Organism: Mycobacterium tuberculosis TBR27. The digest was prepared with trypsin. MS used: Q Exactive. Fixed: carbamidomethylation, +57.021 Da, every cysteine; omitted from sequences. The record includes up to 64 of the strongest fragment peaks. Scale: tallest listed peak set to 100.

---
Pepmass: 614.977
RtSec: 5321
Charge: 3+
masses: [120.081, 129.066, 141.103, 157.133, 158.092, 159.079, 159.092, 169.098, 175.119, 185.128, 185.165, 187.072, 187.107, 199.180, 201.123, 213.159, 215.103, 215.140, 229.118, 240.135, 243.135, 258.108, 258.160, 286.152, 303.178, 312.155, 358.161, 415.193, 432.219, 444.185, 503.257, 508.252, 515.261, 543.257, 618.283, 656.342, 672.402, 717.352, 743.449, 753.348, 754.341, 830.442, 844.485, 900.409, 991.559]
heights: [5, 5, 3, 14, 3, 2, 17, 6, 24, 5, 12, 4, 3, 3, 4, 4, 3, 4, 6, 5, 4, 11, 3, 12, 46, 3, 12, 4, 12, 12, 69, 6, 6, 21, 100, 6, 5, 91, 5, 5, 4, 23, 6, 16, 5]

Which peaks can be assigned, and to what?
{"129.066": "b_2", "158.092": "y_1-NH3", "159.079": "int(GE-CO)", "159.092": "Imm-W", "175.119": "y_1", "185.165": "int(VL-CO)", "187.072": "int(GE)", "187.107": "int(VD-CO)", "201.123": "int(DL-CO)", "213.159": "int(VL)", "215.103": "int(VD)", "215.140": "int(LE-CO)", "229.118": "int(DL)", "243.135": "int(LE)", "258.108": "b_3", "286.152": "y_2-NH3", "303.178": "y_2", "358.161": "int(LED)", "415.193": "y_3-NH3", "432.219": "y_3", "444.185": "b_4", "503.257": "y_4", "515.261": "a_5", "543.257": "b_5", "618.283": "y_5", "656.342": "b_6", "717.352": "y_6", "830.442": "y_7", "900.409": "b_8"}

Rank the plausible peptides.
1. AGEWVLEDLLVDAEQR, confident

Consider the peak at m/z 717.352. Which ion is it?
What appears at m/z 717.352 is y_6, namely the last 6 residues (VDAEQR), charge 1+.

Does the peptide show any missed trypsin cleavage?
There are none.

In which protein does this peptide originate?
Pup--protein ligase (pafA, P9WNU7), residues 81 to 96.

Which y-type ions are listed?
y1, y2, y3, y4, y5, y6 and y7.